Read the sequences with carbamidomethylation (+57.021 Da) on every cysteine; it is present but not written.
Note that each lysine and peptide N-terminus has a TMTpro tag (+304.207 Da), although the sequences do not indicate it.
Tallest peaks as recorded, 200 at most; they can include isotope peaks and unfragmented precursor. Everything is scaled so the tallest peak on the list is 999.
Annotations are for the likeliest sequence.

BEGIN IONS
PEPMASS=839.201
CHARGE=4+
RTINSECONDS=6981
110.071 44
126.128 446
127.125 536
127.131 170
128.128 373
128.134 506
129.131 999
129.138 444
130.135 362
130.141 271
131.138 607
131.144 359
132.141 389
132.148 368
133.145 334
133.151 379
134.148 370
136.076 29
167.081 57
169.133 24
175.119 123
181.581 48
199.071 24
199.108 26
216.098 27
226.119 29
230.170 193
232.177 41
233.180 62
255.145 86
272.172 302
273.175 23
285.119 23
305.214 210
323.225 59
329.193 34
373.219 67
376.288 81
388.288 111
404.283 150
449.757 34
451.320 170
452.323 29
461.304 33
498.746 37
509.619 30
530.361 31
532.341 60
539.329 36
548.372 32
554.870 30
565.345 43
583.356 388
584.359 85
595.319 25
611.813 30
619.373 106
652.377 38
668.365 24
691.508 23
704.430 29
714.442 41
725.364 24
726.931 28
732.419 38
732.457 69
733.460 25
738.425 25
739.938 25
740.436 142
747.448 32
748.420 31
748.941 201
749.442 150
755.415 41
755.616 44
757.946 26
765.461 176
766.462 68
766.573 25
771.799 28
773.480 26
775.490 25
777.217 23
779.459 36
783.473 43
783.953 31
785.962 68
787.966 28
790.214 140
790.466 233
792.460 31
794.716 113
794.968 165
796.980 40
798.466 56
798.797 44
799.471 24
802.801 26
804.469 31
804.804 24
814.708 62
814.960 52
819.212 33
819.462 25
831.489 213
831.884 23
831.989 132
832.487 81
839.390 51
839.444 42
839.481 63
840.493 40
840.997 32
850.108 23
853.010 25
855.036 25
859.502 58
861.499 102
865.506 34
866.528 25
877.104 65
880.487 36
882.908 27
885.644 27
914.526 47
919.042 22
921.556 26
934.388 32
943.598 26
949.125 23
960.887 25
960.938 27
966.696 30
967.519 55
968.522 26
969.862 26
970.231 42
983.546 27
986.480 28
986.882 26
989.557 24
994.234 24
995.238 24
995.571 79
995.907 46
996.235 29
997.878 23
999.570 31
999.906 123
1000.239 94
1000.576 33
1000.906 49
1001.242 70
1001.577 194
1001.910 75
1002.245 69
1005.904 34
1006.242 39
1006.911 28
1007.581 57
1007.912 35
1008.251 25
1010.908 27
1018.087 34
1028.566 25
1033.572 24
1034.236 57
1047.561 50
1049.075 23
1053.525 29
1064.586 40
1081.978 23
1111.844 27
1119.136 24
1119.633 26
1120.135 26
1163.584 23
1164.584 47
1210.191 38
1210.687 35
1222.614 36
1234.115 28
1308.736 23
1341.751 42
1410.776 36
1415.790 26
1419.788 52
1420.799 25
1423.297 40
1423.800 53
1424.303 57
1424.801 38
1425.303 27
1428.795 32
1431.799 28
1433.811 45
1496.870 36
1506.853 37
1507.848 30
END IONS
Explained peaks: 126.13 [reporter], 127.13 [reporter], 127.13 [reporter], 128.13 [reporter], 128.13 [reporter], 129.13 [reporter], 129.14 [reporter], 130.14 [reporter], 130.14 [reporter], 131.14 [reporter], 131.14 [reporter], 132.14 [reporter], 132.15 [reporter], 133.15 [reporter], 133.15 [reporter], 134.15 [reporter], 175.12 [y1], 255.15 [y2-NH3], 272.17 [y2], 273.18 [y2 M+1], 305.21 [whole tag], 373.22 [y3], 376.29 [a1], 404.28 [b1], 532.34 [b2], 565.35 [y5-H2O], 583.36 [y5], 584.36 [y5 M+1], 619.37 [b3], 652.38 [y6-H3PO4], 714.44 [b4-H2O], 732.42 [PKSD internal], 732.46 [b4], 733.46 [b4 M+1], 740.44 [b8(2+)], 748.42 [EGEK internal], 748.94 [y11-H3PO4(2+)], 749.44 [y11-H3PO4(2+) M+1], 765.46 [y7-H3PO4], 766.46 [y7-H3PO4 M+1], 787.97 [b9-H2O(2+)], 796.98 [b9(2+)], 814.71 [prec-H3PO4(4+)], 814.96 [prec-H3PO4(4+) M+1], 831.49 [b10-H3PO4(2+)], 831.99 [b10-H3PO4(2+) M+1], 832.49 [b10-H3PO4(2+) M+2], 861.50 [b5], 967.52 [y9-H3PO4], 968.52 [y9-H3PO4 M+1], 1047.56 [b7], 1496.87 [y11-H3PO4]
Ranked matches:
1. VQSLEGEKLS[+79.9663]PKSDIS[+79.9663]PLTPR - 98%
Calculated mass: 3352.7866 Da
Intensity explained: 62%
Bond coverage: 12 of 20
From protein: Microtubule-associated protein 1B (MAP1B, P46821)
Residues: 1770-1790
Neutral mass: 3352.775 Da
Order taken from the database: G6-E7, S10-S16, P17-L18

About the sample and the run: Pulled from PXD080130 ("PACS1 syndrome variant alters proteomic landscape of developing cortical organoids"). Source species: Homo sapiens. Experimental condition: material: cortical organoids. Digestion enzyme: trypsin. Setup: Orbitrap Fusion Lumos, HCD.